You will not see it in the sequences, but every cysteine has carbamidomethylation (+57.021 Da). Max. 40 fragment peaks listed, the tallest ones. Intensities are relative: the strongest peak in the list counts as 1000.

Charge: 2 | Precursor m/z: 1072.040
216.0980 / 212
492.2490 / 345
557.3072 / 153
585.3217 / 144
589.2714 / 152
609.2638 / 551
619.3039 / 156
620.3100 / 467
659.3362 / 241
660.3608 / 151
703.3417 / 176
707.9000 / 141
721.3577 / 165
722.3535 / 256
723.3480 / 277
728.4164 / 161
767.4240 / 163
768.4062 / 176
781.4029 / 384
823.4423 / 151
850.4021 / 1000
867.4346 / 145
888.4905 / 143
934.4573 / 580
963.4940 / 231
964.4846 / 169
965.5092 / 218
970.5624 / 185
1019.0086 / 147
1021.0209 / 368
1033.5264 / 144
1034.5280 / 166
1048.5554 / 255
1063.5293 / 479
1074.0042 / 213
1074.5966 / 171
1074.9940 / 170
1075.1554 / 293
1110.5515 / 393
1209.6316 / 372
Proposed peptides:
* SQLYQTNVVFIQLGDDFR	99%
Elemental formula: C97H147N25O30; Calculated monoisotopic mass: 2142.0746 Da; Explained intensity: 55%; Cleavages seen: 10 of 17
Marked peaks:
m/z 850.4021: y(7)
m/z 934.4573: b(8)
m/z 609.2638: y(5)
m/z 1063.5293: precursor-NH3++
m/z 620.3100: b(5)
m/z 1110.5515: y(9)
m/z 1209.6316: y(10)
m/z 492.2490: b(4)
m/z 722.3535: y(6)
m/z 963.4940: y(8)
m/z 216.0980: b(2)
m/z 703.3417: b(6)-H2O
m/z 964.4846: y(16)++
m/z 1034.5280: b(9) 13C
m/z 721.3577: b(6)
m/z 1033.5264: b(9)

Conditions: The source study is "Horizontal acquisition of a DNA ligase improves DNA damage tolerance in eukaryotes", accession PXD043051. Sample organism: Adineta vaga. Conditions of this sample: material: whole animal soluble protein extract. The protein sample was treated with trypsin for digestion. Note that the instrument was timsTOF Pro.